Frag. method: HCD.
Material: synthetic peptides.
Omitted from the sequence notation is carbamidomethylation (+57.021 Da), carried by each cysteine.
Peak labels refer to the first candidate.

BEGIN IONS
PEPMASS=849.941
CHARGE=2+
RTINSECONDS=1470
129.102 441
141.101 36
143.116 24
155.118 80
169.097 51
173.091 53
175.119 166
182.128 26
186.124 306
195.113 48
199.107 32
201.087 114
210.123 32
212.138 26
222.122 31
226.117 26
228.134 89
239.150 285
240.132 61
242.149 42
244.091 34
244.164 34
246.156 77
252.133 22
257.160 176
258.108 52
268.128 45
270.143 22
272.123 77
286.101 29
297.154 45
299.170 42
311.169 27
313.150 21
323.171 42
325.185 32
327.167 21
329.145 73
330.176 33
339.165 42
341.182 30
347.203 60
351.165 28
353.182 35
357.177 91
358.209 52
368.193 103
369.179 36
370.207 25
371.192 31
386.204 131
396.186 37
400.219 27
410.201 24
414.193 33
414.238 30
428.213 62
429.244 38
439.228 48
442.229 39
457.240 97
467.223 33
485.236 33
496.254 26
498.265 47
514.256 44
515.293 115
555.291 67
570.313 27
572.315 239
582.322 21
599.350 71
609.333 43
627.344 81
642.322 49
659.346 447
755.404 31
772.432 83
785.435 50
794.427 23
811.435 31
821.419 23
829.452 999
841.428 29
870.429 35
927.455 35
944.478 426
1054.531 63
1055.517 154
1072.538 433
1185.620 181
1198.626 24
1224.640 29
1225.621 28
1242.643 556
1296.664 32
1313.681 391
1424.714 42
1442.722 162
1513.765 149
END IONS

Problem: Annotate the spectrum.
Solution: 169.097 = b2-NH3+, 173.091 = AT internal, 175.119 = y1+, 186.124 = b2+, 201.087 = AE internal, 226.117 = GPA internal, 239.150 = b3-H2O+, 240.132 = b3-NH3+, 242.149 = LQ internal, 244.091 = QD internal, 246.156 = y2+, 252.133 = PAT-H2O internal, 257.160 = b3+, 258.108 = EAG internal, 270.143 = PAT internal, 272.123 = AEA internal, 299.170 = GLQ internal, 313.150 = SGPA internal, 327.167 = GPAT internal, 329.145 = AEAG internal, 330.176 = y3-NH3+, 341.182 = PATA internal, 347.203 = y3+, 357.177 = LQD internal, 358.209 = a4+, 368.193 = b4-H2O+, 369.179 = b4-NH3+, 370.207 = AGLQ internal, 371.192 = EAGL internal, 386.204 = b4+, 400.219 = KAEA internal, 429.244 = a5+, 439.228 = b5-H2O+, 457.240 = b5+, 496.254 = b6-H2O+, 498.265 = y5-NH3+, 515.293 = y5+, 555.291 = y6-NH3+, 572.315 = y6+, 599.350 = a7+, 609.333 = b7-H2O+, 627.344 = b7+, 642.322 = y7-NH3+, 659.346 = y7+, 755.404 = b8+, 772.432 = y8+, 811.435 = y9-H2O+, 829.452 = y9+, 841.428 = parent-NH3++, 870.429 = b9+, 927.455 = b10+, 944.478 = y10+, 1054.531 = y11-H2O+, 1055.517 = y11-NH3+, 1072.538 = y11+, 1185.620 = y12+, 1224.640 = y13-H2O+, 1225.621 = y13-NH3+, 1242.643 = y13+, 1296.664 = y14-NH3+, 1313.681 = y14+, 1424.714 = y15-H2O+, 1442.722 = y15+, 1513.765 = y16+

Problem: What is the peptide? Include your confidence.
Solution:
1. GKAEAGLQDGISGPATAR (prob. 99%)

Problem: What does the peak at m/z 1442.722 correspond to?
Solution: You are looking at y15+ at m/z 1442.722, which corresponds to the last 15 residues (EAGLQDGISGPATAR), charge 1+.

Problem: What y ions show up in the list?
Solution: y1, y2, y3, y5, y6, y7, y8, y9, y10, y11, y12, y13, y14, y15 and y16.

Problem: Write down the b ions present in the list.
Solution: b2, b3, b4, b5, b7, b8, b9 and b10.

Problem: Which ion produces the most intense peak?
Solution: m/z 829.452 is y9+: the last 9 residues (GISGPATAR), charge 1+.